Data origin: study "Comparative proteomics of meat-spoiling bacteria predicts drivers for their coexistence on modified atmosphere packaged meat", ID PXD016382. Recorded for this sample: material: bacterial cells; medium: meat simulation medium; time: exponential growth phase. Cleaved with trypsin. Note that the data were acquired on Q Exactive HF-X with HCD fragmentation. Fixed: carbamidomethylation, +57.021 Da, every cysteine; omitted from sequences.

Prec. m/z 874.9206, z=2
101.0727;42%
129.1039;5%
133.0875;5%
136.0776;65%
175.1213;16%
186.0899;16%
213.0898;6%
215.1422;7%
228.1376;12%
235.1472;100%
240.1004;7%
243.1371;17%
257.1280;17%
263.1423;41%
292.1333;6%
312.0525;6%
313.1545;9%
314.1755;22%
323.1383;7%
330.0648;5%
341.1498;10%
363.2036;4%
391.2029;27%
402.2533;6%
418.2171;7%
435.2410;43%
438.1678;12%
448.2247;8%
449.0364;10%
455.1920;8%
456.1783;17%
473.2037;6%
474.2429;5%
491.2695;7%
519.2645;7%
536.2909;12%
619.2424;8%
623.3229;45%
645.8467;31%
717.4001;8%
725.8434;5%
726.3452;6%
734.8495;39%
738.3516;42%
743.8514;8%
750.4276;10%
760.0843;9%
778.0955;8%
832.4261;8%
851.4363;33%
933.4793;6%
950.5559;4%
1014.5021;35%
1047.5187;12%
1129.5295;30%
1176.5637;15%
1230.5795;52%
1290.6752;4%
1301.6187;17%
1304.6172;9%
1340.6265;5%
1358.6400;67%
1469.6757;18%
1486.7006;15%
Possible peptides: {"YVQGATDYLDSTPYR": 0.99}
Formula: C78H113N19O27; Theoretical neutral mass: 1747.8053 Da; Matched intensity: 72%; Backbone bonds with an ion: 12 of 14; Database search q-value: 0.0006; Source protein: GntR family transcriptional regulator (RAK27_10330, A0AAW9JUV6); Position in protein: 97-111; Species: Carnobacterium maltaromaticum; Neutral mass: 1747.827 Da; Order not fixed by the main ion series: Y1-V2, P13-Y14
Fragment ions: [(175.12, "y1"), (435.24, "y3"), (536.29, "y4"), (623.32, "y5"), (738.35, "y6"), (851.44, "y7"), (1014.50, "y8"), (1129.53, "y9"), (1230.58, "y10"), (1301.62, "y11"), (1358.64, "y12"), (1486.70, "y13"), (743.85, "y13++"), (263.14, "b2"), (391.20, "b3"), (448.22, "b4"), (519.26, "b5"), (418.22, "y3-NH3"), (1340.63, "y12-H2O"), (1469.68, "y13-NH3"), (734.85, "y13-H2O++"), (235.15, "a2"), (363.20, "a3"), (491.27, "a5"), (186.09, "int QG"), (228.14, "int VQ"), (257.13, "int QGA"), (101.07, "imm(Q)"), (136.08, "imm(Y)")]